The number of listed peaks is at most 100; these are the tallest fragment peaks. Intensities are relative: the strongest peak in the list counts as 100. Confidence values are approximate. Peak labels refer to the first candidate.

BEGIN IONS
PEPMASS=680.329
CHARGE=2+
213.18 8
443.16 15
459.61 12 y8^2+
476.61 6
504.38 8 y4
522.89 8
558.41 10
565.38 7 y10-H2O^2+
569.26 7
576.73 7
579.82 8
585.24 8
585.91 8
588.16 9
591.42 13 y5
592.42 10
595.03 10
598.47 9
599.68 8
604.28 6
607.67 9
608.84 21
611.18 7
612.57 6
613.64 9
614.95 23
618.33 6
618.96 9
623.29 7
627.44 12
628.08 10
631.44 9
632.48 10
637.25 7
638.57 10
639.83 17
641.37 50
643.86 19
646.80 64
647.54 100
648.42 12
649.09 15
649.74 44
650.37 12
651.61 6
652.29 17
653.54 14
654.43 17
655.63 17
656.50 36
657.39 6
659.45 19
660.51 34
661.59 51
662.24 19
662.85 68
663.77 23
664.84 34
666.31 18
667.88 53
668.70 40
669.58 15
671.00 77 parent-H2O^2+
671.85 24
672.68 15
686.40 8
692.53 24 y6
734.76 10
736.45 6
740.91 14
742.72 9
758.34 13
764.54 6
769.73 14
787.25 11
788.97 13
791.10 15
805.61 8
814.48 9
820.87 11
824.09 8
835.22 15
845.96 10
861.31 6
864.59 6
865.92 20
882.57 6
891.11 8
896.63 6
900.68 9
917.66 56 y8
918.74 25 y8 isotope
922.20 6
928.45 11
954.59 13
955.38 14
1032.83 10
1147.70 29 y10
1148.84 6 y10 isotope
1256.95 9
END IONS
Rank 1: LVDDPQTSSQNR
Confidence: 99%
Modifications: none; Stretches of unproven order: L1-V2, P5-Q6, S9-R12

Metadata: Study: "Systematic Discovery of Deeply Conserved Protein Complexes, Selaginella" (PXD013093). This one is from Selaginella moellendorffii. Conditions of this sample: run type: fraction series; material: green tissue; extract: native protein extract, size exclusion chromatography; fraction: SEC fraction 03. The proteins were cleaved with trypsin. Mass spectrometer: Orbitrap Fusion Lumos. Expect fragment mass errors of up to 0.5 m/z.